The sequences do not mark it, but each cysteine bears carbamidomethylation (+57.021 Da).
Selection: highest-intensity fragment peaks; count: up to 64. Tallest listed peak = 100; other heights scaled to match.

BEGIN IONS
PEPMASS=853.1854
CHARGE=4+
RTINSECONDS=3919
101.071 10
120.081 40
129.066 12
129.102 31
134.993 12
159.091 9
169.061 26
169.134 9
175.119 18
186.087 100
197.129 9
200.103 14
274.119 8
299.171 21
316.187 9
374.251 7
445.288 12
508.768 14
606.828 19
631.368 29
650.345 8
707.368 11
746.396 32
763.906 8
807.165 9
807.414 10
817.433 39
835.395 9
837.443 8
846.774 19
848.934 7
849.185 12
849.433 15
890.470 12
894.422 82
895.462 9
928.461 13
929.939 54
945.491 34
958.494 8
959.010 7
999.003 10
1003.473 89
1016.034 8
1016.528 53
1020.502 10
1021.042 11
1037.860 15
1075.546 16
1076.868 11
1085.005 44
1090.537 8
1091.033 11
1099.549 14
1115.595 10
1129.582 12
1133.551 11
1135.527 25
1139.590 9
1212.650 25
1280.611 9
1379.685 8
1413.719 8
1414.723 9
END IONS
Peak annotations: y1 = 175.119; y3 = 374.251; y4 = 445.288; y5 = 631.368; y5++ = 316.187; y6 = 746.396; y7 = 817.433; y8 = 945.491; y9 = 1016.528; y9++ = 508.768; y10 = 1115.595; y11 = 1212.650; y11++ = 606.828; y12++ = 650.345; y13 = 1413.719; y13++ = 707.368; y14++ = 763.906; y15++ = 837.443; y27+++ = 1037.860; y28+++ = 1075.546; b2 = 186.087; b3 = 299.171; b10 = 1133.551; b11 = 1280.611; b12 = 1379.685; b17++ = 999.003; b19++ = 1099.549; y8-NH3 = 928.461; b2-NH3 = 169.061; b19-H2O++ = 1090.537; b19-NH3++ = 1091.033; prec-NH3++++ = 848.934; internal PV-CO = 169.134; internal PV = 197.129; internal AQ = 200.103; imm(Q) = 101.071; imm(F) = 120.081; imm(W) = 159.091; prec-NH3++++ isotope = 849.185; prec-NH3++++ 2nd isotope = 849.433; y13 isotope = 1414.723
Peptide: GQLSDDEKFLFVDKNFINSPVAQADWAAKR (confidence 0.99)
Mods: none; Molecular formula: C154H233N41O47; Mass error: +0.7 ppm; Protein: Myosin-11 (MYH11, P35749); Location: 5-34; Residues whose order the peaks leave open: G1-Q2, S4-L10, D13-N15, A28-K29

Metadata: Sample: Homo sapiens. Sample details: run type: fraction series; material: ureter tissue; clinical group: healthy; extract: whole tissue protein extract, OFFGel isoelectric focusing prefractionation, tryptic digest; method: Q Exactive, 120 min reversed-phase gradient, DDA; fraction: OFFGel fraction 7. Enzyme: trypsin. Ions fragmented via HCD.